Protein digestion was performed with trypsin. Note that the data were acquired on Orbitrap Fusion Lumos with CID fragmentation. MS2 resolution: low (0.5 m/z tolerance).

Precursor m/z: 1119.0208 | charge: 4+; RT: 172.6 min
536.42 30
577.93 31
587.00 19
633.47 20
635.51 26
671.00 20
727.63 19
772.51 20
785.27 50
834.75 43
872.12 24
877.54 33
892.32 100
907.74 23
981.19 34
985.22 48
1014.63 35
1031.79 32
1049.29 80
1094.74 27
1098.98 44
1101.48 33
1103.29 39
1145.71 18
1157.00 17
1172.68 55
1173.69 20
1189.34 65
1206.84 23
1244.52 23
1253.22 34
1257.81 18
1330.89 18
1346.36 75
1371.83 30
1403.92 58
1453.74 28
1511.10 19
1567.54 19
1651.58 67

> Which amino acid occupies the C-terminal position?
K = lysine.

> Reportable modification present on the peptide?
Yes. Modification entry: a TMT 6/10/11-plex tag on the N-terminus, carbamidomethylation on C24, oxidation on M28, carbamidomethylation on C29, carbamidomethylation on C33 and a TMT 6/10/11-plex tag on K34.

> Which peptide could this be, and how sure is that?
(+229.16)-QQFPFHSAPALDVDWQSNNTFASC(+57.02)STDM(+15.99)C(+57.02)IHVC(+57.02)K(+229.16) - 0.99

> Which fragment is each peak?
536.42 -> y2, 587.00 -> b8^2+, 633.47 -> b3, 635.51 -> y3 or b9^2+, 671.00 -> b10^2+, 727.63 -> b11^2+, 772.51 -> y4, 785.27 -> b12^2+, 834.75 -> b13^2+, 872.12 -> y12^2+, 877.54 -> b5, 892.32 -> b14^2+, 907.74 -> y13^2+, 981.19 -> y14^2+, 985.22 -> b15^2+, 1014.63 -> b6, 1031.79 -> y15^2+, 1049.29 -> b16^2+, 1101.48 -> y26^3+, 1145.71 -> y17^2+, 1172.68 -> b8, 1173.69 -> b8 iso1, 1189.34 -> y18^2+, 1206.84 -> b19^2+, 1253.22 -> y19^2+, 1330.89 -> b21^2+, 1346.36 -> y20^2+, 1403.92 -> y21^2+, 1511.10 -> y23^2+, 1567.54 -> y24^2+, 1651.58 -> y26^2+

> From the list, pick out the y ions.
y2, y4, y12, y13, y14, y15, y17, y18, y19, y20, y21, y23, y24 and y26.

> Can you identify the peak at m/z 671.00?
The m/z 671.00 peak is b10^2+, meaning the first 10 residues (QQFPFHSAPA), charge 2+.